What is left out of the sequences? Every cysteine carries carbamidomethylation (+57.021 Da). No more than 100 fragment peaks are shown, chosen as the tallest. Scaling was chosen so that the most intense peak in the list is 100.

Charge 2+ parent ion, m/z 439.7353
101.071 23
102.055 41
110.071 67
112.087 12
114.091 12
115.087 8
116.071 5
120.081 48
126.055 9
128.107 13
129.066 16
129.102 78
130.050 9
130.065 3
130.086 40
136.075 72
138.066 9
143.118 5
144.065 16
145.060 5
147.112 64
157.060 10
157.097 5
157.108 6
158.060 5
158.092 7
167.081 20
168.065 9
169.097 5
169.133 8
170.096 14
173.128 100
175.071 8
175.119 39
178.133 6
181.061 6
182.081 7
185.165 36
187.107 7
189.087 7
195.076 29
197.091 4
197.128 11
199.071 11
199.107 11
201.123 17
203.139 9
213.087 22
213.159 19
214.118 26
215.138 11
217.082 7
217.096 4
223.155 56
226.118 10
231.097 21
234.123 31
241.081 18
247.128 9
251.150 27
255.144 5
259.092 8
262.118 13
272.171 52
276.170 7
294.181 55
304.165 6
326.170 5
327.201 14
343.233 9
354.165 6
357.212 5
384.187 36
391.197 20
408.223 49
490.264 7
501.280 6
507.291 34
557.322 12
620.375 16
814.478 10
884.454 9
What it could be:
1) EELVNFK	confident
Chemical formula: C40H63N9O13
Assigned peaks:
ion	m/z
a1+	102.055
immonium F	120.081
y1-H2O+	129.102
y1-NH3+	130.086
y1+	147.112
a2+	231.097
b2-H2O+	241.081
b2+	259.092
y2-H2O+	276.170
y2+	294.181
internal LVN	327.201
b3-H2O+	354.165
y3-NH3+	391.197
y3+	408.223
y4-NH3+	490.264
y4+	507.291
y5+	620.375

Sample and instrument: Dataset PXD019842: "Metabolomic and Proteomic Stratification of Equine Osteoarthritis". This sample is of Equus caballus origin. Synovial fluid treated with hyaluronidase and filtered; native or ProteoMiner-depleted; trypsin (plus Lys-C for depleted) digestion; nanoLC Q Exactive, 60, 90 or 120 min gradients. The sample: material: synovial fluid; extract: ProteoMiner depleted. Protease: trypsin. MS/MS acquired on Q Exactive.